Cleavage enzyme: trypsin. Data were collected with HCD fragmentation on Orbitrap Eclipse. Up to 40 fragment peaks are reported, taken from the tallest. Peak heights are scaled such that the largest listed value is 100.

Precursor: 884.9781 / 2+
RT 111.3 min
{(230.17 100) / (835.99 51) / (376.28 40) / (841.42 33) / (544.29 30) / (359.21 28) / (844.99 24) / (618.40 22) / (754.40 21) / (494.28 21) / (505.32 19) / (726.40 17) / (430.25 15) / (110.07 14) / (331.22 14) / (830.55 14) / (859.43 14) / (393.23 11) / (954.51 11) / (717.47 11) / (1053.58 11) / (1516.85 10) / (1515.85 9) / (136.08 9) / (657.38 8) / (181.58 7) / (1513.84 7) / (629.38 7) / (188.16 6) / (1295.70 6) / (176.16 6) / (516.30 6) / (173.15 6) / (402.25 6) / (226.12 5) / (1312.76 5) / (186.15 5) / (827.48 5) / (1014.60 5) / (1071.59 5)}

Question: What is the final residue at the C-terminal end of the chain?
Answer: It is lysine (K).

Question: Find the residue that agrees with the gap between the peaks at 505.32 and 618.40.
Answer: The peaks are 113.08 apart, matching leucine or isoleucine (L/I) with residue mass 113.08.

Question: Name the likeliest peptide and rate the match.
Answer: (tmt)-EANIS(ph)DIVLEK(tmt) [99%]

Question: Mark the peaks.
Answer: y1 (376.28), y2 (505.32), y3 (618.40), y4 (717.47), y5 (830.55), b1 (359.21), b2 (430.25), b3 (544.29), b4 (657.38), y7-H3PO4 (1014.60), y10-H3PO4 (1312.76), b5-H3PO4 (726.40), b6-H3PO4 (841.42), b7-H3PO4 (954.51), b8-H3PO4 (1053.58), b10-H3PO4 (1295.70), a1 (331.22), a2 (402.25), a3 (516.30), a4 (629.38), prec-H3PO4^2 (835.99), whole tag (230.17)

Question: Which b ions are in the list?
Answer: b1, b2, b3 and b4.

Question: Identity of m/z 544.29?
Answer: mz=544.29; ion=b3; description=the first 3 residues (EAN), charge 1+